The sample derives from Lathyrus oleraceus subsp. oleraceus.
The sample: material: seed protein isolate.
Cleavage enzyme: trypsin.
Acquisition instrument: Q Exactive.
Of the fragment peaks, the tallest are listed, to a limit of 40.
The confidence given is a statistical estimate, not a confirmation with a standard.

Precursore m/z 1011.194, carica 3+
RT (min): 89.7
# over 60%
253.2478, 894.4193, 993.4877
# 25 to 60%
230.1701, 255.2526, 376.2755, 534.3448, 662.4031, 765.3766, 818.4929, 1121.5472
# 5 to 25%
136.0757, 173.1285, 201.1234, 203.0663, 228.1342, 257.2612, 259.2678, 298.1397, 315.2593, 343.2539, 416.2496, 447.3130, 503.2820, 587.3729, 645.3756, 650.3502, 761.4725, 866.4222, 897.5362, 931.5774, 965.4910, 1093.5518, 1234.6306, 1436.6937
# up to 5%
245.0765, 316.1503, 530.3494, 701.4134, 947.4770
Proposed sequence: (+229.16)-WSFDEVQLSDVSLSDYIGVQSAK(+229.16)
Probability: 99%
Runners-up: none
PTMs: a TMT 6/10/11-plex tag on the N-terminus and a TMT 6/10/11-plex tag on K23
Molecular formula: C131[13C]8H213N29[15N]2O44
Theoretical neutral mass: 3030.5592 Da
Bonds covered: 16 of 22
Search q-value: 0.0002
Source protein: Ribosomal protein S5 (KIW84_031092, A0A9D4XU33)
Stretches of unproven order: S9-D10, V11-Y16
Annotation: imm Y = 136.0757, internal LS-CO = 173.1285, internal LS = 201.1234, internal SD = 203.0663, internal VQ = 228.1342, cleaved tag = 230.1701, internal DE = 245.0765, internal LSD-H2O = 298.1397, internal LSD = 316.1503, y1 = 376.2755, b1 = 416.2496, y2 = 447.3130, b2 = 503.2820, y3 = 534.3448, y4-NH3 = 645.3756, b3 = 650.3502, y4 = 662.4031, y5 = 761.4725, b4 = 765.3766, y6 = 818.4929, a5 = 866.4222, b5 = 894.4193, y7 = 931.5774, a6 = 965.4910, b6 = 993.4877, a7 = 1093.5518, b7 = 1121.5472, b8 = 1234.6306, b10 = 1436.6937